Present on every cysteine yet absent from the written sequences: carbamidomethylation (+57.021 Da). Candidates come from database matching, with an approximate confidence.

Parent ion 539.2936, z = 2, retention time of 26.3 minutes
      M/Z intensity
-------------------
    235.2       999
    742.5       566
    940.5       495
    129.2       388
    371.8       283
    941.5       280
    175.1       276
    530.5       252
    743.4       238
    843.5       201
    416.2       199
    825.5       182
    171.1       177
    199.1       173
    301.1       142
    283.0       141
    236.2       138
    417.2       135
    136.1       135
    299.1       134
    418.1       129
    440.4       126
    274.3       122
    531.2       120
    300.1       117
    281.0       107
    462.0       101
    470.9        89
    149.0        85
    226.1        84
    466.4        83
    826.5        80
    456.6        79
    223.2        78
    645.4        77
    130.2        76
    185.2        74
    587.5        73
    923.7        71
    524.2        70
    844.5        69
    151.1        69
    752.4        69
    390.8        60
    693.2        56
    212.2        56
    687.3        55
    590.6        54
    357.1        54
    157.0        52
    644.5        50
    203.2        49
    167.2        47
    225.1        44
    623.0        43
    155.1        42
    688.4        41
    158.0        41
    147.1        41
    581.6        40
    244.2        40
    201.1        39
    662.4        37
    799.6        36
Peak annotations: y1+ +R (175.1); y3+ +IK (416.2); y4+ +D (531.2); y6+ +PN (742.5); y6++ (371.8); y7+ +T (843.5); y8+ +P (940.5); y8++ (470.9); b2+ +HP (235.2); b5++ +TPN (274.3); b6+ +D (662.4); y1-H2O+ (157.0); y7-H2O+ (825.5); precursor-H2O++ (530.5); y6+ M+1 (743.4); y7-H2O+ M+1 (826.5); y7+ M+1 (844.5); y8+ M+1 (941.5)
ID: HPTPNDIKR
Confidence: 99%
Modified residues: none; Chemical formula: C46H76N16O14; Theoretical neutral mass: 1076.5727 Da; Share of listed intensity explained: 53%; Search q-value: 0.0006; Order not shown by the fragments: P4-N5, I7-K8

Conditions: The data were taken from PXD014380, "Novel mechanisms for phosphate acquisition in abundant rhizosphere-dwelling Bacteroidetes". Organism(s): Flavobacterium sp. 316. Conditions of this sample: strain: DSM2064 (UW101); treatment: phosphate deplete; dose: 50 µM KH2PO4; medium: Minimal A medium with glucose. The enzyme used for digestion was trypsin. Which instrument? Orbitrap Fusion ETD. Fragments were measured at unit resolution, so match them within 0.5 m/z.